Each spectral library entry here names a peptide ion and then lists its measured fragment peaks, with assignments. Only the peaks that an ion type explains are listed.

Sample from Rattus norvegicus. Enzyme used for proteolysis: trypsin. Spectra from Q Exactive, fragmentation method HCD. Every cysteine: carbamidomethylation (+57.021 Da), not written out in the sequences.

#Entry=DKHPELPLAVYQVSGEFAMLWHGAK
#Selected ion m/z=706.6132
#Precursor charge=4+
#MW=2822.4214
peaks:
292.130 = 1.00 <int(YQ)>
1333.639 = 0.93 <y12>
1001.543 = 0.74 <b9>
412.230 = 0.63 <y4>
913.465 = 0.61 <y8>
1060.536 = 0.58 <y9>
842.429 = 0.53 <y7>
598.308 = 0.52 <y5>
1100.611 = 0.44 <b10>
711.392 = 0.44 <y6>
1246.596 = 0.41 <y11>
275.171 = 0.39 <y3>
200.140 = 0.37 <y2-H2O>
147.113 = 0.36 <y1>
227.104 = 0.30 <b2-NH3>
1432.678 = 0.29 <y13>
930.491 = 0.27 <b8>
720.365 = 0.27 <b6>
282.181 = 0.25 <int(PLA)>
274.104 = 0.25 <int(SGE)>
Chance of being right: 99%

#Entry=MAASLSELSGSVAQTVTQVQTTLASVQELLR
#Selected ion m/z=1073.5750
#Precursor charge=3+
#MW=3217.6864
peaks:
915.525 = 1.00 <y8>
844.487 = 0.84 <y7>
1358.762 = 0.65 <y12>
1230.706 = 0.54 <y11>
1129.655 = 0.49 <y10>
1028.609 = 0.44 <y9>
658.390 = 0.30 <y5>
230.113 = 0.26 <int(QT)>
1115.542 = 0.21 <b12-H2O>
757.450 = 0.20 <y6>
175.119 = 0.19 <y1>
1457.839 = 0.18 <y13>
1686.925 = 0.18 <y15>
803.393 = 0.16 <b8>
401.285 = 0.15 <y3>
530.329 = 0.15 <y4>
288.203 = 0.12 <y2>
1585.884 = 0.11 <y14>
872.429 = 0.10 <b9-H2O>
1340.733 = 0.10 <y12-H2O>
329.182 = 0.10 <int(QTV)>
228.134 = 0.10 <int(QV)>
203.085 = 0.10 <b2>
212.103 = 0.10 <int(QT-H2O)>
474.236 = 0.09 <b5>
456.228 = 0.09 <b5-H2O>
890.428 = 0.09 <b9>
274.123 = 0.08 <b3>
690.313 = 0.08 <b7>
1204.577 = 0.08 <b13>
361.152 = 0.08 <b4>
311.171 = 0.08 <int(QTV-H2O)>
343.142 = 0.08 <b4-H2O>
457.239 = 0.07 <int(TQVQ)>
201.123 = 0.07 <int(SL)>
1016.470 = 0.07 <b11-H2O>
Chance of being right: 99%

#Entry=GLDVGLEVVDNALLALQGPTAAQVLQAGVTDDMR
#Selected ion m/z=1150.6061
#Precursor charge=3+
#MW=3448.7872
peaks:
793.348 = 1.00 <y7>
1105.529 = 0.96 <y10>
864.386 = 0.88 <y8>
1403.695 = 0.63 <y13>
992.442 = 0.63 <y9>
306.159 = 0.61 <y2>
1729.853 = 0.59 <y17>
637.258 = 0.49 <y5>
1204.600 = 0.46 <y11>
1672.831 = 0.43 <y16>
1332.656 = 0.41 <y12>
1182.600 = 0.30 <b12>
783.425 = 0.28 <b8>
1295.681 = 0.25 <b13>
286.139 = 0.24 <b3>
684.352 = 0.21 <b7>
421.184 = 0.20 <y3>
736.333 = 0.19 <y6>
882.496 = 0.17 <b9>
175.119 = 0.15 <y1>
555.313 = 0.15 <b6>
536.213 = 0.14 <y4>
385.206 = 0.14 <b4>
399.223 = 0.14 <int(VGLE)>
975.420 = 0.13 <y9-NH3>
1278.655 = 0.13 <b13-NH3>
1479.798 = 0.11 <b15>
1408.769 = 0.11 <b14>
171.113 = 0.11 <b2>
442.228 = 0.11 <b5>
1315.639 = 0.11 <y12-NH3>
Chance of being right: 99%